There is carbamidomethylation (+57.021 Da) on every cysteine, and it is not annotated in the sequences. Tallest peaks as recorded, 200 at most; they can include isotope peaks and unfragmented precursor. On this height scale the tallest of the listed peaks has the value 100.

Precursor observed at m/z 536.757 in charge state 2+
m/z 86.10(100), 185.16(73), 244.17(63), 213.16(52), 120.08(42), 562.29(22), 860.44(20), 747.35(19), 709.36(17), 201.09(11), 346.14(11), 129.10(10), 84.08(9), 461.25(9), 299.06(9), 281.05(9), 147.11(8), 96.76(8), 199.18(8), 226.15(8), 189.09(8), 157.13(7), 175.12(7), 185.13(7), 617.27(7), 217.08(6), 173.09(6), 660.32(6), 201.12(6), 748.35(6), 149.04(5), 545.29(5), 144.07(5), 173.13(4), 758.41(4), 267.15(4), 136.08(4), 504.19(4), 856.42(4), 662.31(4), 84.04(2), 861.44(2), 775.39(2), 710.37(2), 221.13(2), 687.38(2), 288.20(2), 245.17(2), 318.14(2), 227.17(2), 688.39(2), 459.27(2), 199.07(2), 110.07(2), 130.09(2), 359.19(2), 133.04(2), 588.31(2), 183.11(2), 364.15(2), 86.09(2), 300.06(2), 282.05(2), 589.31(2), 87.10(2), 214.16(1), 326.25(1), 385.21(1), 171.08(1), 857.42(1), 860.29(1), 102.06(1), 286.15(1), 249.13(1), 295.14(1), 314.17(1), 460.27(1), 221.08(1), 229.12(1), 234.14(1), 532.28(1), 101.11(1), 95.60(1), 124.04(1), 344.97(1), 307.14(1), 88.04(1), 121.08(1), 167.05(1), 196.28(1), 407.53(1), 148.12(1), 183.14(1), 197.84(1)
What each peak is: 84.04: imm(Q-NH3) | 88.04: a(1) | 120.08: imm(F) | 121.08: imm(F) M+1 | 175.12: y(1) | 189.09: a(2) | 199.07: b(2)-H2O | 217.08: b(2) | 286.15: y(2)-NH3 | 346.14: b(3)-H2O | 364.15: b(3) | 461.25: y(4) | 562.29: y(5) | 709.36: y(6) | 710.37: y(6) M+1
Candidate: DTFFTSAQR
Estimated confidence: 99%
Modifications: none
Calculated monoisotopic mass: 1071.4985 Da
Bonds covered: 5 of 8
Protein match: Anoctamin (TRIADDRAFT_54261, B3RRJ5)
Neutral mass: 1071.499 Da
Residues whose order the peaks leave open: D1-T2, S6-Q8
Likely interfering peptide: VLISDSVDPK, 2+, precursor 536.80. Ions: 147.11: y(1) | 213.16: b(2) | 244.17: y(2) | 326.25: b(3) | 359.19: y(3) | 545.29: y(5) | 660.32: y(6) | 747.35: y(7) | 860.44: y(8)

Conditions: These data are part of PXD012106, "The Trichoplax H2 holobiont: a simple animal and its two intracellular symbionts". Biological source: Trichoplax sp. H2. The peptides result from digestion with trypsin. Mass spectrometer: Q Exactive. Fragmentation method: HCD.